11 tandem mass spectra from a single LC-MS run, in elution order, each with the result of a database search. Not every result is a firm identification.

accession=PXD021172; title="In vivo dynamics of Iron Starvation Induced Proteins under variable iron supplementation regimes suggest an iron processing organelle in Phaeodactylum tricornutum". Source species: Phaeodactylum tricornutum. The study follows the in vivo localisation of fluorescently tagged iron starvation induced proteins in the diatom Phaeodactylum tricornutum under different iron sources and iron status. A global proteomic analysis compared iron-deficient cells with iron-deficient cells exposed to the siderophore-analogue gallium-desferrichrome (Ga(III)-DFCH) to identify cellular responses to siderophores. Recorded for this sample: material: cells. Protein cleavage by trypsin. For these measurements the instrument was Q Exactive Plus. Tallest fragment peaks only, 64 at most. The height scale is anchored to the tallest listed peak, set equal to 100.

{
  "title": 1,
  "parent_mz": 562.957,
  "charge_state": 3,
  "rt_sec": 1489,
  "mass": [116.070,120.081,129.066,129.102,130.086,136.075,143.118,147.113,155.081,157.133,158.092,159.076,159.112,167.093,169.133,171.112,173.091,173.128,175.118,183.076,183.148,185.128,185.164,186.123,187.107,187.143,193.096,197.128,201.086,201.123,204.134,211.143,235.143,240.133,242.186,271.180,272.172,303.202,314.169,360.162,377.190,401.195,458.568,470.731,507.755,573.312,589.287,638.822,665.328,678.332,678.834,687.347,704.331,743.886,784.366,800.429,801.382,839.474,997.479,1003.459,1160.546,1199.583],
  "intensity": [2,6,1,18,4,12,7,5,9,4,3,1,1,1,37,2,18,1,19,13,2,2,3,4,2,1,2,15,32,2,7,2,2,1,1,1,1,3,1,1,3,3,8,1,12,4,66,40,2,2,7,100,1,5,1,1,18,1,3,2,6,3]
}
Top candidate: EALPVYGRPGTNQER
ID confidence: 99%
From protein: Nucleoside diphosphate kinase (PTTT1_LOCUS5906, A0A8J9X075); Species: Phaeodactylum tricornutum
Identified fragments: 687.347 (y12^2+), 589.287 (y10^2+), 638.822 (y11^2+), 169.133 (internal PV-28), 201.086 (b2), 175.118 (y1), 173.091 (a2), 801.382 (y7), 197.128 (internal PV), 183.076 (b2-18), 507.755 (y9^2+), 136.075 (Imm-Y), 155.081 (internal PG), 458.568 (y12^3+), 678.834 (y12-17^2+), 1160.546 (y10-17), 743.886 (y13^2+), 573.312 (internal PVYGR), 157.133 (internal AL-28), 377.190 (internal YGR), 158.092 (y1-17), 997.479 (y9-17), 401.195 (y7^2+), 183.148 (internal LP-28), 211.143 (internal LP), 185.128 (internal AL), 159.076 (internal GT), 704.331 (y6), 470.731 (y8-17^2+), 314.169 (b3)

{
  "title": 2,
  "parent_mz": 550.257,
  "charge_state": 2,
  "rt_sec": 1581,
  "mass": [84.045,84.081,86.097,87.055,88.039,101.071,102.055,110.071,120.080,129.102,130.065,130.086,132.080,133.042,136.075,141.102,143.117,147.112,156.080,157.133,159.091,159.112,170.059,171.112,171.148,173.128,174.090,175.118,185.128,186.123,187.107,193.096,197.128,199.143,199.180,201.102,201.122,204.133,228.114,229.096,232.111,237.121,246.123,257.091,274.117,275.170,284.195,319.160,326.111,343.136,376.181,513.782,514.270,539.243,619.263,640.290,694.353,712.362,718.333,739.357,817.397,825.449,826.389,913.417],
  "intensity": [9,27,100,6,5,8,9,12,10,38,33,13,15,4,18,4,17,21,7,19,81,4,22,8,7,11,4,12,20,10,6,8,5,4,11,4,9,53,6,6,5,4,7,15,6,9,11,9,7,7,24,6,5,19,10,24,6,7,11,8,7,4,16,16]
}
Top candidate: WSSVTYGN[+0.9840]GK
ID confidence: 99%
From protein: Uncharacterized protein (PTTT1_LOCUS32591, A0A8J9X8S0); Species: Phaeodactylum tricornutum
Identified fragments: 159.091 (Imm-W), 204.133 (y2), 129.102 (y1-18), 84.081 (Imm-K-17), 640.290 (y6), 376.181 (y4), 147.112 (y1), 539.243 (y5), 136.075 (Imm-Y), 913.417 (y9), 826.389 (y8), 130.086 (y1-17), 186.123 (y2-18), 319.160 (y3), 739.357 (y7), 246.123 (a2), 343.136 (b3-18), 274.117 (b2), 187.107 (y2-17)

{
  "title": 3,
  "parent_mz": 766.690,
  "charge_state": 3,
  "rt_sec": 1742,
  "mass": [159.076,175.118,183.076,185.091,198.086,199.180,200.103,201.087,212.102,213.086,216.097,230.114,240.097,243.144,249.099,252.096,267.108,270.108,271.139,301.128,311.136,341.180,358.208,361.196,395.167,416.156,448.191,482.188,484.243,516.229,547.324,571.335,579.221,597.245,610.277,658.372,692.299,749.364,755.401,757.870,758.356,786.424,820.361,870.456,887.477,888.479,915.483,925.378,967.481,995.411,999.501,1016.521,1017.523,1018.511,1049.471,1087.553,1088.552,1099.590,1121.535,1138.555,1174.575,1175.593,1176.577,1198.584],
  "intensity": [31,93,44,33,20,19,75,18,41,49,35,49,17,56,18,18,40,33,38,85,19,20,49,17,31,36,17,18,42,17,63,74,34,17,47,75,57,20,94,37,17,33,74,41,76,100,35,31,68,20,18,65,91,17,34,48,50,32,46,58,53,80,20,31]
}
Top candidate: EHQAQDSQAQSAETQSPIWR picked at isotope +1
ID confidence: 99%
Identified fragments: 888.479 (y7 isotope), 175.118 (y1), 1017.523 (y8 isotope), 887.477 (y7), 658.372 (y5), 820.361 (b15^2+), 571.335 (y4), 1016.521 (y8), 1174.575 (y10), 1088.552 (y9 isotope), 1087.553 (y9), 870.456 (y7-17), 267.108 (b2), 786.424 (y6), 395.167 (b3), 198.086 (b3^2+), 995.411 (b9), 999.501 (y8-17), 249.099 (b2-18), 448.191 (b4-18), 361.196 (y2), 597.245 (b11-17^2+)

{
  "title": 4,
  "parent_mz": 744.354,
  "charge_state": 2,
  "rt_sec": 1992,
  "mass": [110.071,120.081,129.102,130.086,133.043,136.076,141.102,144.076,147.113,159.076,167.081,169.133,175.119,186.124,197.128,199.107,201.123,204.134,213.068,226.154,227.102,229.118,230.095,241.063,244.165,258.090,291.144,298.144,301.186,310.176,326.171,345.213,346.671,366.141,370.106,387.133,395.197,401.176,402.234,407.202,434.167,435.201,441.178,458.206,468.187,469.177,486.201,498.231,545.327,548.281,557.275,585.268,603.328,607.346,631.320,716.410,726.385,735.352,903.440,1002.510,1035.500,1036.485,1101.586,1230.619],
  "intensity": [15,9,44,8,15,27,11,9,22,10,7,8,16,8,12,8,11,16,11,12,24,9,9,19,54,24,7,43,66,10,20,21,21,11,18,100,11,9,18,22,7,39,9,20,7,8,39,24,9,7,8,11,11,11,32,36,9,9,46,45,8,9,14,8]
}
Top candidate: C[+57.0215]PEVVGED[+57.0215]SITPK
ID confidence: 35%
Other candidates: C[+57.0215]PEVVGE[+57.0215]DSITPK [35%]; something unlisted [30%]
Positional isomers that this scan does not fully resolve.
Identified fragments under the best match: 387.133 (b3), 244.165 (y2), 903.440 (y8), 1002.510 (y9), 129.102 (y1-18), 486.201 (b4), 258.090 (b2), 147.113 (y1), 345.213 (y3), 458.206 (a4), 326.171 (internal PEV), 133.043 (a1), 1101.586 (y10), 226.154 (y2-18), 585.268 (b5), 230.095 (a2), 545.327 (y5), 735.352 (p-18^2+), 557.275 (a5), 130.086 (y1-17), 1230.619 (y11), 468.187 (b4-18)

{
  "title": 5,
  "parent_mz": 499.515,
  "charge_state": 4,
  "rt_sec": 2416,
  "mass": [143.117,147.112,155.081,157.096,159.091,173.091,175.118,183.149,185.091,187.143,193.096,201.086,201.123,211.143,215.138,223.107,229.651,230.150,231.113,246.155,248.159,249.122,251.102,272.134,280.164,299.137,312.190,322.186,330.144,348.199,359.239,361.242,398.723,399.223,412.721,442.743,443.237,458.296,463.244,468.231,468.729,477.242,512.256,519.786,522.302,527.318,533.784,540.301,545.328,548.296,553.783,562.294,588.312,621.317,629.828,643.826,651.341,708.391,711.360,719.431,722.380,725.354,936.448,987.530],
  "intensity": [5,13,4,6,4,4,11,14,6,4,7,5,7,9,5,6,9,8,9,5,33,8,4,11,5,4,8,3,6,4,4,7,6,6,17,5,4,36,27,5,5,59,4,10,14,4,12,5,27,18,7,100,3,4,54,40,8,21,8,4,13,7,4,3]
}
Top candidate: RDGRPIEELGYYSPITK picked at isotope +1
ID confidence: 99%
From protein: Small ribosomal subunit protein bS16c (rps16, Q5D704); Species: Phaeodactylum tricornutum
Identified fragments: 562.294 (b10^2+), 477.242 (b8^2+), 643.826 (b11^2+), 458.296 (y4), 248.159 (y2), 545.328 (y5), 708.391 (y6), 412.721 (b7^2+), 183.149 (internal PI-28), 147.112 (y1), 533.784 (b9^2+), 272.134 (b2), 211.143 (internal PI), 229.651 (y4^2+), 230.150 (y2-18), 312.190 (internal PIT), 361.242 (y3), 553.783 (b10-17^2+), 725.354 (b12^2+), 157.096 (internal SP-28), 399.223 (internal SPIT), 185.091 (internal SP), 223.107 (internal YS-28), 468.729 (b8-17^2+), 215.138 (internal IT), 468.231 (b4-17), 936.448 (b8-17), 251.102 (internal YS), 348.199 (b6^2+), 527.318 (y5-18), 187.143 (internal IT-28)

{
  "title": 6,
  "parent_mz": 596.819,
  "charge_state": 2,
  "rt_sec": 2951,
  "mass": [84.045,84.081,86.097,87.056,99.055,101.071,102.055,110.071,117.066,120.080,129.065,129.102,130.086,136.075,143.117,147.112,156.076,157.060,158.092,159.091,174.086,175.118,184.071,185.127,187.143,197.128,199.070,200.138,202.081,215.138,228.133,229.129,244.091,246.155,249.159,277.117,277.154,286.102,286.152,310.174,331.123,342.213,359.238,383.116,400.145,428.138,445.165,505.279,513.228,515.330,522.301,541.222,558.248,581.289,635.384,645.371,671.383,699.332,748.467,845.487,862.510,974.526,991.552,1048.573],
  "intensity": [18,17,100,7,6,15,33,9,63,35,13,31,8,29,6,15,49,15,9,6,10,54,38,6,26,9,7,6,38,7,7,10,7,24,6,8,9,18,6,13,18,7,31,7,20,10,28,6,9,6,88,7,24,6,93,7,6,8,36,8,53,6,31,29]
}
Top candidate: [+57.0215]-SGENLLYLAR
ID confidence: 90%
From protein: Photosystem I reaction center subunit II (psaD, A0A6B9XSC4); Species: Phaeodactylum tricornutum
Identified fragments: 86.097 (Imm-L/I), 635.384 (y5), 522.301 (y4), 117.066 (a1), 175.118 (y1), 862.510 (y7), 202.081 (b2), 184.071 (b2-18), 748.467 (y6), 102.055 (Imm-E), 991.552 (y8), 359.238 (y3), 136.075 (Imm-Y), 1048.573 (y9), 445.165 (b4), 246.155 (y2), 558.248 (b5), 331.123 (b3), 84.045 (Imm-E-18), 428.138 (b4-17), 174.086 (a2), 229.129 (y2-17), 158.092 (y1-17), 277.154 (internal LY), 845.487 (y7-17), 87.056 (Imm-N), 342.213 (y3-17), 541.222 (b5-17), 228.133 (internal NL), 244.091 (internal EN), 974.526 (y8-17), 249.159 (internal LY-28), 185.127 (internal LA), 505.279 (y4-17), 200.138 (internal NL-28)

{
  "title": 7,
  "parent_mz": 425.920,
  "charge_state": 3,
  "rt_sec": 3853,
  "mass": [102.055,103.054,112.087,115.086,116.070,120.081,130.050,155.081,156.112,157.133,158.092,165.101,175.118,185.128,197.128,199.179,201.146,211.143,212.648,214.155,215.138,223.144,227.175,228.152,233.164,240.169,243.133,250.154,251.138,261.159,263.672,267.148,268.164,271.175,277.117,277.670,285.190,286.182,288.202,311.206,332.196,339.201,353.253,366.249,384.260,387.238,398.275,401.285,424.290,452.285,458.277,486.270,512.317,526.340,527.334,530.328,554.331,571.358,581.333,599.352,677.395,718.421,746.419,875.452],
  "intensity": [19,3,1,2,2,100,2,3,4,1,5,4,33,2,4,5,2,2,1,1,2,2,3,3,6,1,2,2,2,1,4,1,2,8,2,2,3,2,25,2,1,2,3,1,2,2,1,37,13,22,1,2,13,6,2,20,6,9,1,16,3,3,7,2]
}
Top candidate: [+57.0215]-LAGVKDYALLR
ID confidence: 15%
Other candidates: LAGVKD[+57.0215]YALLR [15%]; LAGVK[+57.0215]DYALLR [5%]; something unlisted [65%]
Positional isomers that this scan does not fully resolve.
Identified fragments under the best match: 401.285 (y3), 175.118 (y1), 288.202 (y2), 271.175 (a3), 158.092 (y1-17), 263.672 (b5^2+), 285.190 (internal GVK), 228.152 (y4-17^2+), 875.452 (b8), 384.260 (y3-17), 201.146 (y3^2+), 112.087 (Imm-R-17), 214.155 (a2)

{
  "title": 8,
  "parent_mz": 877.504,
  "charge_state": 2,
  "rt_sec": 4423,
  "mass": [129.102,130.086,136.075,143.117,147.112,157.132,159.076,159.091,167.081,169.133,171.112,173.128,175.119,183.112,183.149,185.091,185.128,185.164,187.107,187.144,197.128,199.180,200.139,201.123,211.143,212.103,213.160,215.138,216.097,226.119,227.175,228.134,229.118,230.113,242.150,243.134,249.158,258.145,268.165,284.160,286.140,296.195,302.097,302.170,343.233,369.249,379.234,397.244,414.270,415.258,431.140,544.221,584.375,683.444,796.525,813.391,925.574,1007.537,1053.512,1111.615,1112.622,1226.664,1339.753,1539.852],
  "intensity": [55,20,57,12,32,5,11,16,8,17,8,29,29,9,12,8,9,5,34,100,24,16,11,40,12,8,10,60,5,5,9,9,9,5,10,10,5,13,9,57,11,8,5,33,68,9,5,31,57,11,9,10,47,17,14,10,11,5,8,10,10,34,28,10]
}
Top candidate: TLSLLDE[+57.0215]ELVGLAPVK
ID confidence: 60%
Other candidates: TLSLLD[+57.0215]EELVGLAPVK [10%]; something unlisted [30%]
Positional isomers that this scan does not fully resolve.
Identified fragments under the best match: 187.144 (a2), 343.233 (y3), 215.138 (b2), 284.160 (b3-18), 414.270 (y4), 129.102 (y1-18), 584.375 (y6), 201.123 (internal LS), 1226.664 (y11), 302.170 (b3), 147.112 (y1), 397.244 (b4-18), 173.128 (internal LS-28), 1339.753 (y12), 197.128 (b2-18), 130.086 (y1-17), 683.444 (y7), 199.180 (internal LL-28), 796.525 (y8), 143.117 (internal GL-28), 415.258 (b4), 925.574 (y9), 243.134 (internal EL), 242.150 (internal GLA), 1539.852 (y14), 213.160 (internal LV), 544.221 (internal LDE[+57.0215]E), 183.112 (internal LS-18), 227.175 (internal LL), 431.140 (internal DE[+57.0215]E), 229.118 (internal LD), 268.165 (internal APV), 185.128 (internal LA), 171.112 (internal GL), 157.132 (internal LA-28), 302.097 (internal DE[+57.0215]), 185.164 (internal LV-28)

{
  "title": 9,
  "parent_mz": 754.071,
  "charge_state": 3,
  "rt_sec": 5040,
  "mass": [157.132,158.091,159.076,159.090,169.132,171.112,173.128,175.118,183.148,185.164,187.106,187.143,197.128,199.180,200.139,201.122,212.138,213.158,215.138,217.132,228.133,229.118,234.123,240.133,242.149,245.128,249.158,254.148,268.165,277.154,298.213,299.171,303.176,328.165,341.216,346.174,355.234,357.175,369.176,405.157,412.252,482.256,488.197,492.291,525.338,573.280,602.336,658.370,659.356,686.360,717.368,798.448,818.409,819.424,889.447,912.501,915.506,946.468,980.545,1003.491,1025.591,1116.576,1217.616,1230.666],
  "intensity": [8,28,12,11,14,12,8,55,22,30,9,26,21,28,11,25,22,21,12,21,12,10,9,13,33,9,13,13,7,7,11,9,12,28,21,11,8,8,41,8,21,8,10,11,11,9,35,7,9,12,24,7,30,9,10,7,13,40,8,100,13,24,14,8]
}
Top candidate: LVQALLC[+57.0215]PFTLGGATDLWQR picked at isotope +1
ID confidence: 99%
From protein: Transmembrane protein (PTTT1_LOCUS16730, A0A8J9X2F0); Species: Phaeodactylum tricornutum
Identified fragments: 1003.491 (y9), 175.118 (y1), 946.468 (y8), 602.336 (y4), 185.164 (a2), 818.409 (y6), 328.165 (internal PFT-18), 158.091 (y1-17), 187.143 (internal TL-28), 201.122 (internal DL-28), 717.368 (y5), 1116.576 (y10), 213.158 (b2), 197.128 (internal TL-18), 341.216 (b3), 412.252 (b4), 1217.616 (y11), 171.112 (internal LG), 215.138 (internal TL), 303.176 (y2), 228.133 (internal VQ), 298.213 (internal ALL), 159.090 (Imm-W), 346.174 (internal PFT), 200.139 (internal VQ-28), 525.338 (b5), 889.447 (y7), 229.118 (internal DL), 245.128 (y3^2+), 299.171 (internal VQA), 405.157 (internal C[+57.0215]PF), 798.448 (b7)

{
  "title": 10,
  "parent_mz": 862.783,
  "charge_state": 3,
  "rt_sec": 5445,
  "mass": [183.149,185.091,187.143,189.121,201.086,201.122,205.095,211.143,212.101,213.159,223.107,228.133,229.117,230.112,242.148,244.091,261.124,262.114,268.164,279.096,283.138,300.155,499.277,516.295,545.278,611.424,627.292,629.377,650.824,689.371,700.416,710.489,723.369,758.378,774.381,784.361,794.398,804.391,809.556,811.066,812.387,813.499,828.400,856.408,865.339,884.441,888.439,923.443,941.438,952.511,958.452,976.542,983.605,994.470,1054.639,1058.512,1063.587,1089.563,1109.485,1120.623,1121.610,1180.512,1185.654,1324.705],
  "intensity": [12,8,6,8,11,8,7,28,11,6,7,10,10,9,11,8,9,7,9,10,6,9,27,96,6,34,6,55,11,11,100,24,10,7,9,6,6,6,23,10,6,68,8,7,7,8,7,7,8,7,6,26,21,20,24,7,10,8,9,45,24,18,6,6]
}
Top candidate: IGTTVQDNFLATGFGSYLALPIMR picked at isotope +1
ID confidence: 80%
Other candidates: IGTTVQDN[+0.9840]FLATGFGSYLALPIMR [10%]; something unlisted [10%]
Either deamidation, or the instrument picked a heavier isotope.
From protein: Proteasome subunit beta (PTTT1_LOCUS20904, A0A8J9S5M1); Species: Phaeodactylum tricornutum
Identified fragments under the best match: 700.416 (y6), 516.295 (y4), 813.499 (y7), 629.377 (y5), 1120.623 (y10), 211.143 (internal LP), 183.149 (internal LP-28), 212.101 (internal ATG-18), 1063.587 (y9), 228.133 (internal VQ), 230.112 (internal ATG), 1089.563 (b10), 244.091 (internal QD), 201.122 (internal TV), 205.095 (internal GF), 958.452 (b9-18), 1324.705 (y12), 812.387 (b8-17)

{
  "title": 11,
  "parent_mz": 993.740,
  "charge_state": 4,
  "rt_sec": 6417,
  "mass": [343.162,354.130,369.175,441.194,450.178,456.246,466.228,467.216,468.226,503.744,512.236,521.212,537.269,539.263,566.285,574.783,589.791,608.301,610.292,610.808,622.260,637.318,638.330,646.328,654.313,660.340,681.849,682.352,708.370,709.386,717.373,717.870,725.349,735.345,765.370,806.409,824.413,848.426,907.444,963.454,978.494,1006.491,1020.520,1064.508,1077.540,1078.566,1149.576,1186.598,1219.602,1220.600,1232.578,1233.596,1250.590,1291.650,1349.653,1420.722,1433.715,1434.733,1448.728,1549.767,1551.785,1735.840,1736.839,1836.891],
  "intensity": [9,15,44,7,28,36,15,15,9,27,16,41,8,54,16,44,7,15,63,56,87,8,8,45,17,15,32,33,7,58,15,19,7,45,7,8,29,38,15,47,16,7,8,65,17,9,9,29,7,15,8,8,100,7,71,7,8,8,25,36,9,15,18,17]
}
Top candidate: ITP[+15.9949]QPGVDPVEAAAAVAGESSTATWTVVWTDLLTAC[+57.0215]DR
ID confidence: 40%
Other candidates: ITPQP[+15.9949]GVDPVEAAAAVAGESSTATWTVVWTDLLTAC[+57.0215]DR [30%]; something unlisted [30%]
Positional isomers that this scan does not fully resolve.
Identified fragments under the best match: 1250.590 (y10), 622.260 (y5), 1349.653 (y11), 1064.508 (y9), 709.386 (b7), 963.454 (y8), 735.345 (y6), 369.175 (internal PGVD), 521.212 (y4), 848.426 (y7), 1549.767 (y13), 456.246 (b4), 824.413 (b8), 450.178 (y3), 1448.728 (y12), 1736.839 (y14 isotope), 1836.891 (y15), 1735.840 (y14), 1220.600 (b12), 466.228 (internal PGVDP), 1149.576 (b11), 343.162 (internal TP[+15.9949]Q), 1020.520 (b10), 806.409 (b8-18), 1232.578 (y10-18), 1433.715 (b15), 441.194 (internal DPVE), 1291.650 (b13)